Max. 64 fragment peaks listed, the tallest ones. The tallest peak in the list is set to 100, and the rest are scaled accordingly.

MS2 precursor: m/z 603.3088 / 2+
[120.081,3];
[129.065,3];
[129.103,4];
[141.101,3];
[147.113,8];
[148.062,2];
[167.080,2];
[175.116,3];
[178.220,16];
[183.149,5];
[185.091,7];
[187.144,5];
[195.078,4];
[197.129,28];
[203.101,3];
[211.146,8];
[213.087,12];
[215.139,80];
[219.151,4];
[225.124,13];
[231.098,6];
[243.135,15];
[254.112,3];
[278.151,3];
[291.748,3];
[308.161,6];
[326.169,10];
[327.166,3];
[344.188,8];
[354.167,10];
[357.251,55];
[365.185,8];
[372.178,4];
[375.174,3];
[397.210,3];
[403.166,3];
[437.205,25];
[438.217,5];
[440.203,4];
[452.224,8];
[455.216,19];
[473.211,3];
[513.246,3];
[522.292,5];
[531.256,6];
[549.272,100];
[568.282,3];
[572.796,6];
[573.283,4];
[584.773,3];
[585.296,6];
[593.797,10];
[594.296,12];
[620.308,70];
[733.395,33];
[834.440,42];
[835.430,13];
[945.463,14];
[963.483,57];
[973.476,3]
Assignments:
y1: 147.113
y2: 278.151
y3: 365.185
y4: 452.224
y5: 549.272
y6: 620.308
y7: 733.395
y8: 834.440
y9: 963.483
b2: 243.135
b3: 372.178
y1-H2O: 129.103
y5-H2O: 531.256
y9-H2O: 945.463
b2-H2O: 225.124
b3-H2O: 354.167
b4-H2O: 455.216
a2: 215.139
a3: 344.188
parent-H2O²⁺: 594.296
internal PS-H2O: 167.080
internal PS: 185.091
internal ET-CO: 203.101
internal ET-H2O: 213.087
internal ET: 231.098
internal PSSM: 403.166
Likeliest peptide: EIETLAPSSMK
Match probability: 0.99
Could also be: none
Modified residues: none | Precursor mass error: +1.7 ppm | Intensity explained: 68% | Bonds covered: 9 of 10 | Residues the ladder does not order: E1-I2

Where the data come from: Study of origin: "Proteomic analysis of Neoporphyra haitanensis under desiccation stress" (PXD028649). Sample: Pyropia haitanensis. The sample: material: thalli; treatment: desiccation to 5% relative water content. Digestion: trypsin. Acquired on Orbitrap Fusion Lumos with HCD.